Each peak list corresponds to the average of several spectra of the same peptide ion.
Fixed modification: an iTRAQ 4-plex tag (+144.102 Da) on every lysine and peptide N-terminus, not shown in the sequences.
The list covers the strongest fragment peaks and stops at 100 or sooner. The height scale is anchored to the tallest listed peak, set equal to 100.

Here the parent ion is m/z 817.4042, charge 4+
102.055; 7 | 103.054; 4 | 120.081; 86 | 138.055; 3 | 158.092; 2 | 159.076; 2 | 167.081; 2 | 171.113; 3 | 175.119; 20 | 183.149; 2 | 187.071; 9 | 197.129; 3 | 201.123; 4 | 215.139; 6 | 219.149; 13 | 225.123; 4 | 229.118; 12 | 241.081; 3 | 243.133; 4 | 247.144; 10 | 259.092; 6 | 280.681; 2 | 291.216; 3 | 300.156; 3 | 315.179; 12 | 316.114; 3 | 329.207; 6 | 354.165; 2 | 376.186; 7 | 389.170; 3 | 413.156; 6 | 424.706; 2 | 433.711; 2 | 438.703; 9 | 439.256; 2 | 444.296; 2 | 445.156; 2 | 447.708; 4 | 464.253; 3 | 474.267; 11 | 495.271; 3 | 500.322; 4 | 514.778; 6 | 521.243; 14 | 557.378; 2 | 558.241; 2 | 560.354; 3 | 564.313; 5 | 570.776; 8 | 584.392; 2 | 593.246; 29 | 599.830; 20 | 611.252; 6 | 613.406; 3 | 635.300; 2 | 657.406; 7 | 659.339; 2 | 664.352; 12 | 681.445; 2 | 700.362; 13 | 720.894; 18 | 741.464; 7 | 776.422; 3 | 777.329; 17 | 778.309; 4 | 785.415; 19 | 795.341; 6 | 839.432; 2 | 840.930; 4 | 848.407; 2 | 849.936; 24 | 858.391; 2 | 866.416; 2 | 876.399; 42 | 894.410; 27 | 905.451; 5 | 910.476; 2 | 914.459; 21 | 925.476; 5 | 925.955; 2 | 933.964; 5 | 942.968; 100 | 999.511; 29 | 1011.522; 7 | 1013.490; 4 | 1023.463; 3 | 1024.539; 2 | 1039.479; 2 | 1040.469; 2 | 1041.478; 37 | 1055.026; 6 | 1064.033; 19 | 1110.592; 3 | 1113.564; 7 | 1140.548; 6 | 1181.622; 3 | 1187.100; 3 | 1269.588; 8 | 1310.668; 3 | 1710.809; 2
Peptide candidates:
1) T(ph)SPTPSVFVELGEEELEAVTARPEAVER (0.50)
2) TS(ph)PTPSVFVELGEEELEAVTARPEAVER (0.45)
The fragments leave the site open.
Organism: Mus musculus
Annotation under the best match: 942.97 [y17 2+], 120.08 [imm. F], 876.40 [b7-H2O], 1041.48 [b8], 999.51 [y18 2+], 593.25 [b4-H2O], 894.41 [b7], 849.94 [y15 2+], 914.46 [y16 2+], 175.12 [y1], 599.83 [y11 2+], 1064.03 [y19 2+], 785.42 [y14 2+], 720.89 [y13 2+], 777.33 [b6-H2O], 219.15 [int VF-CO], 700.36 [y6], 229.12 [int VE], 664.35 [y12 2+], 315.18 [b2-H3PO4], 474.27 [y4], 247.14 [int VF], 187.07 [int GE], 1269.59 [b10], 1011.52 [y9-NH3], 1113.56 [y20 2+], 102.06 [imm. E], 376.19 [int FVE], 795.34 [b6], 1055.03 [y19-H2O 2+], 611.25 [b4], 514.78 [y9 2+], 1140.55 [b9], 413.16 [b2], 259.09 [int EE], 215.14 [int EL-CO], 564.31 [y10 2+], 933.96 [y17-H2O 2+], 905.45 [y16-H2O 2+], 201.12 [int VT], 840.93 [y15-H2O 2+], 225.12 [int EL-H2O], 1013.49 [a8], 243.13 [int EL], 1181.62 [y11-NH3], 464.25 [y8 2+], 241.08 [int EE-H2O], 316.11 [int GEE], 300.16 [int ELG], 1110.59 [y10-NH3], 171.11 [int LG], 1187.10 [y21 2+], 1023.46 [b8-H2O], 1310.67 [y12-NH3], 866.42 [a7], 445.16 [int GEEE], 659.34 [int PSVFVE], 910.48 [y8-NH3], 839.43 [y7-NH3], 159.08 [int GE-CO], 158.09 [y1-NH3]

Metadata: Sample organism: Mus musculus. Fragmentation technique: HCD.